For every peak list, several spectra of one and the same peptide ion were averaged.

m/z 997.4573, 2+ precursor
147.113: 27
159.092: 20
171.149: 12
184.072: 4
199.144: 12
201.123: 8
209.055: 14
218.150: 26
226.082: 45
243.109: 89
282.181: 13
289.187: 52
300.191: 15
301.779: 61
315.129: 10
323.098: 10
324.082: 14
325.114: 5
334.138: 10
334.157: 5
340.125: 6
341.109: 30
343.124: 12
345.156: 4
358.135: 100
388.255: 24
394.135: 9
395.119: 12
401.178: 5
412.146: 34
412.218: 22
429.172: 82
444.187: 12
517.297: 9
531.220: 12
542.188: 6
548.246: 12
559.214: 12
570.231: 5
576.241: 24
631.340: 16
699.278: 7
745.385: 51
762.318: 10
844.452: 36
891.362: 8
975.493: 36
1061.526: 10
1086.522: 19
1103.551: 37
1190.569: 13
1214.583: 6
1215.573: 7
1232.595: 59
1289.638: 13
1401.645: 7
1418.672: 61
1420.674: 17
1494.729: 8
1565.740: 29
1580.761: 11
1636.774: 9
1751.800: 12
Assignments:
ion	m/z
y1 +K	147.113
y2 +A	218.150
y3 +A	289.187
y4 +V	388.255
y5 +E	517.297
y6 +N	631.340
y7 +N	745.385
y8 +V	844.452
y9 +M	975.493
y10 +Q	1103.551
y11 +E	1232.595
y12 +W	1418.672
y13 +F	1565.740
y14 +A	1636.774
y15 +D	1751.800
b2 +NQ	243.109
b3 +D	358.135
b4 +A	429.172
b5 +F	576.241
b6 +W	762.318
b7 +E	891.362
y2-NH3	201.123
y10-NH3	1086.522
y11-H2O	1214.583
y11-NH3	1215.573
y12-NH3	1401.645
b2-NH3	226.082
b3-H2O	340.125
b3-NH3	341.109
b4-NH3	412.146
b5-NH3	559.214
a4	401.178
a5	548.246
int(QDA)	315.129
int(DAF)	334.138
int(FW)	334.157
int(MVN)	345.156
int(WEQ)	444.187
Imm-W	159.092
Peptide matches:
1. NQDAFWEQMVNNEVAAK [99%]
Monoisotopic mass: 1992.9000 Da
Bonds covered: 15 of 16
Protein: Probable zinc protease PqqL (pqqL, P31828)
Residues: 453-469
Order not shown by the fragments: N1-Q2

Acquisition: organism=Escherichia coli. Ions fragmented via HCD.